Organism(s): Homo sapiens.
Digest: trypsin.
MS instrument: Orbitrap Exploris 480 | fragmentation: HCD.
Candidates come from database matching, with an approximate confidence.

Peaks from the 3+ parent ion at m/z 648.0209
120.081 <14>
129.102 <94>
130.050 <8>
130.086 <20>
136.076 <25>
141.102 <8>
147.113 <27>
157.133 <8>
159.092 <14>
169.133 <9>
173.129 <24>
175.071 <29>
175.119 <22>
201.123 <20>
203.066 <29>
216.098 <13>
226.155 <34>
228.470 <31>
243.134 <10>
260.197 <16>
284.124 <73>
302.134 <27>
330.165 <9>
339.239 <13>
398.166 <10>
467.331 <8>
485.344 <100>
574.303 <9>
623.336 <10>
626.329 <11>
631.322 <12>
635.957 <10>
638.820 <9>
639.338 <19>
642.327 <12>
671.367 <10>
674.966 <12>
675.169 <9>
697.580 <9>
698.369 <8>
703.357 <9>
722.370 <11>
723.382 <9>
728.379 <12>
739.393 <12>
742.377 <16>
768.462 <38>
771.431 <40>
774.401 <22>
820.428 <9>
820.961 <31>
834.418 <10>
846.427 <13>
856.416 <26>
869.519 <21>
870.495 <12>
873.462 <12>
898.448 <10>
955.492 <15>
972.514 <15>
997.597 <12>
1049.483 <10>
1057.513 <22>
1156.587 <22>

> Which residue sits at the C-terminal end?
Lysine, i.e. K.

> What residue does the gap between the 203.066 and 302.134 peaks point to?
Gap: 99.068 | Match: valine (V) | Residue mass: 99.068

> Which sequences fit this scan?
DSVVSLESQKTPADPKLK
Assignment confidence: 99%
Other candidates: none close

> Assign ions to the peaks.
485.34: y4
129.10: y1-H2O
284.12: b3-H2O
771.43: y14^2+
768.46: y7
226.16: internal PK
820.96: y15^2+
203.07: b2
175.07: a2
147.11: y1
302.13: b3
173.13: internal SL-CO
1156.59: b11-H2O
201.12: internal SL
130.09: y1-NH3
260.20: y2
216.10: internal SQ
339.24: internal PKL
997.60: y9
870.50: y16^2+
243.13: internal LE
671.37: y12^2+
330.17: internal SLE
467.33: y4-H2O

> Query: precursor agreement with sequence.
Theory gives m/z 648.0212; the error is then -0.5 ppm.

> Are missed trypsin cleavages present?
2, after K10 and K16.